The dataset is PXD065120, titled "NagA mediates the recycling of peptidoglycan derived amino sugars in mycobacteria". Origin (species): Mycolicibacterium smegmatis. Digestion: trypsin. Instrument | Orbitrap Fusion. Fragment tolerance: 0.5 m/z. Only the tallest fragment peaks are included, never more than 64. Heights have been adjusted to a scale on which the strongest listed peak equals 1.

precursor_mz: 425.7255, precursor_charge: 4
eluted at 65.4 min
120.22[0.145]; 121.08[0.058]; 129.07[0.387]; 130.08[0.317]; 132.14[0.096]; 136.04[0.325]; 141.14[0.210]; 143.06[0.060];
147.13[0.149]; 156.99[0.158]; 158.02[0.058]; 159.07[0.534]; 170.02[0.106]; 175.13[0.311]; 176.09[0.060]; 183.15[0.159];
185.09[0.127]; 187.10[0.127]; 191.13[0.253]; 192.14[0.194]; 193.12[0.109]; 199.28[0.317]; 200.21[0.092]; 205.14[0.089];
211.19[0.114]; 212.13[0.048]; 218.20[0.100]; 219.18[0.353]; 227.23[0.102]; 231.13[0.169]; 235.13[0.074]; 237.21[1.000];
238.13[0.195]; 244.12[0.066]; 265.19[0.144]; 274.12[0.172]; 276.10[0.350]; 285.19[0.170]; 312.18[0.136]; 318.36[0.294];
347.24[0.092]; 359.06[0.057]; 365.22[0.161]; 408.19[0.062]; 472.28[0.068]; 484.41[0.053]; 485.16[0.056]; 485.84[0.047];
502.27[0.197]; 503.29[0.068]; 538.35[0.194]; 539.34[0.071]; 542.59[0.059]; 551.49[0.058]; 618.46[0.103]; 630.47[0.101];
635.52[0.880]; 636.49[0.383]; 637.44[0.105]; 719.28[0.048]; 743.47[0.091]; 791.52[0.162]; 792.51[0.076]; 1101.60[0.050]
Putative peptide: ILADWDNELKHFAK
Assignment confidence: near certain, 99%
Other candidates: n/a
Modified residues: none
Calculated mass: 1698.8730 Da
Error: -0.0 ppm
Matched intensity: 33%
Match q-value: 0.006
Precursor neutral mass: 1698.873 Da
Residues whose order the peaks leave open: A3-W5, D6-E8
Fragment ions: {"immonium F": 120.22, "y1-H2O": 129.07, "y1": 147.13, "immonium W": 159.07, "y3 2+": 183.15, "a2": 199.28, "y2": 218.20, "b2": 227.23, "y3-H2O": 347.24, "y3": 365.22, "y4-H2O": 484.41, "y4": 502.27, "y4 M+1": 503.29, "y9 2+": 551.49, "y5": 630.47, "y10-H2O 2+": 635.52, "y6": 743.47, "y9": 1101.60}